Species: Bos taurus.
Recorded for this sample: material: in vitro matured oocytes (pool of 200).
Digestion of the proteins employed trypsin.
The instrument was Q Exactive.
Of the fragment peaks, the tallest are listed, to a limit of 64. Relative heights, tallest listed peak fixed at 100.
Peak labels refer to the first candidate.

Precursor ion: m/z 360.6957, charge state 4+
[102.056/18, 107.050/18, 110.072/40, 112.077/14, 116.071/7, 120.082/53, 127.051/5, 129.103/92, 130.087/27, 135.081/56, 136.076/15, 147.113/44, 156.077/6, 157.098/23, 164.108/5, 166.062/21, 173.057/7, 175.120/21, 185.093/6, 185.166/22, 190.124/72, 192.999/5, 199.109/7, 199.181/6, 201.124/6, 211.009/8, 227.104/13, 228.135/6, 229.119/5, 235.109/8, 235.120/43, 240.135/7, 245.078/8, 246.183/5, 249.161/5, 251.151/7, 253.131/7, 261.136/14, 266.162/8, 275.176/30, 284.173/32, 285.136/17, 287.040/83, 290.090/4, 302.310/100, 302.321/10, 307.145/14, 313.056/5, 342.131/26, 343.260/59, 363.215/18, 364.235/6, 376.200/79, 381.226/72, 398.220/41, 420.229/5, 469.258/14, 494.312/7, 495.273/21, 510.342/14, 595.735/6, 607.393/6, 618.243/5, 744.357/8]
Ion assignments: 147.113 -> y1 +K; 284.173 -> y2 +H; 381.226 -> y3 +P; 494.312 -> y4 +L; 607.393 -> y5 +L; 185.093 -> b2 +SP; 129.103 -> y1-H2O; 130.087 -> y1-NH3; 266.162 -> y2-H2O; 363.215 -> y3-H2O; 157.098 -> a2; 342.131 -> PED internal; 618.243 -> PEDFE internal; 102.056 -> E immonium; 110.072 -> H immonium; 120.082 -> F immonium
Shortlist:
  SPEDFEKLLPHK	very high
Mods: none | Molecular formula: C66H102N16O20 | Intensity explained: 34% | Backbone bonds with an ion: 6 of 11 | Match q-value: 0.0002 | Protein: Glucose-6-phosphate isomerase (GPI, Q3ZBD7) | Organism: Bos taurus | Precursor neutral mass: 1438.754 Da